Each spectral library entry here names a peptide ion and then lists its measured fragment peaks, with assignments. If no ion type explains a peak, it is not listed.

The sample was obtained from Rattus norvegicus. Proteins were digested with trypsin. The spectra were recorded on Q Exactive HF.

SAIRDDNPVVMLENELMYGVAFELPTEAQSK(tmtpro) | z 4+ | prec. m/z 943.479
120.08 → 10 Imm-F | 136.08 → 4 Imm-Y
171.11 → 4 VA internal | 181.10 → 4 PT-18 internal
191.12 → 4 AF-28 internal | 199.11 → 5 PT internal
217.14 → 4 ML-28 internal | 219.11 → 6 AF internal
226.08 → 3 EN-18 internal | 243.13 → 4 LE internal
244.09 → 7 EN internal | 245.13 → 3 ML internal
277.12 → 6 FE internal | 310.14 → 6 PTE-18 internal
328.15 → 6 PTE internal | 348.16 → 6 AFE internal
357.18 → 7 LEN internal | 373.14 → 5 ENE internal
374.17 → 4 MLE internal | 399.19 → 6 PTEA internal
451.32 → 26 y1 | 486.22 → 5 LENE internal
488.22 → 3 MLEN internal | 523.79 → 3 y7-18^2
527.25 → 5 PTEAQ internal | 538.35 → 47 y2
649.38 → 7 y3-17 | 658.31 → 8 b6
666.41 → 25 y3 | 737.45 → 26 y4
772.36 → 35 b7 | 848.47 → 3 y5-18
866.49 → 10 y5 | 869.41 → 12 b8
940.48 → 18 a9 | 967.54 → 5 y6
968.48 → 44 b9 | 1039.55 → 12 a10
1047.57 → 7 y7-17 | 1064.59 → 100 y7
1067.55 → 77 b10 | 1170.59 → 6 a11
1177.67 → 17 y8 | 1198.59 → 43 b11
1283.68 → 5 a12 | 1306.72 → 5 y9
1311.67 → 20 b12 | 1440.72 → 17 b13
1453.79 → 4 y10 | 1524.83 → 4 y11
1554.76 → 5 b14 | 1666.78 → 4 b15-17
1683.80 → 43 b15 | 1779.86 → 4 b16-17
1796.89 → 7 b16 | 1927.92 → 4 b17
Certainty: 0.99

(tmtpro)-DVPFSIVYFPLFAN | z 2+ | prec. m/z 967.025
120.08 → 18 Imm-F | 136.08 → 17 Imm-Y
183.15 → 31 PL-28 internal | 187.07 → 2 y2-17
191.12 → 7 FA-28 internal | 204.10 → 7 y2
211.14 → 41 PL internal | 217.13 → 4 PF-28 internal
219.11 → 11 FA internal | 233.16 → 2 LF-28 internal
235.14 → 2 VY-28 internal | 245.13 → 8 PF internal
261.16 → 3 LF internal | 263.14 → 4 VY internal
283.14 → 4 YF-28 internal | 311.14 → 4 YF internal
314.15 → 8 PFS-18 internal | 332.16 → 3 PFS internal
332.20 → 1 LFA internal | 334.14 → 2 y3-17
351.17 → 10 y3 | 358.21 → 39 FPL internal
408.19 → 2 YFP internal | 420.24 → 32 b1
429.25 → 16 PLFA internal | 445.25 → 3 PFSI internal
491.31 → 8 a2 | 505.28 → 3 FPLF internal
519.31 → 65 b2 | 521.27 → 1 YFPL internal
544.28 → 6 y5-17 | 544.31 → 2 PFSIV internal
561.30 → 30 y5 | 616.36 → 9 b3
708.37 → 7 y6 | 735.44 → 6 a4
763.43 → 28 b4 | 822.47 → 6 a5
832.45 → 97 b5-18 | 850.46 → 94 b5
935.55 → 15 a6 | 945.54 → 79 b6-18
963.55 → 88 b6 | 1034.62 → 4 a7
1044.60 → 2 b7-18 | 1062.62 → 100 b7
1197.68 → 9 a8 | 1225.68 → 41 b8
1344.75 → 5 a9 | 1372.75 → 13 b9
Certainty: 0.99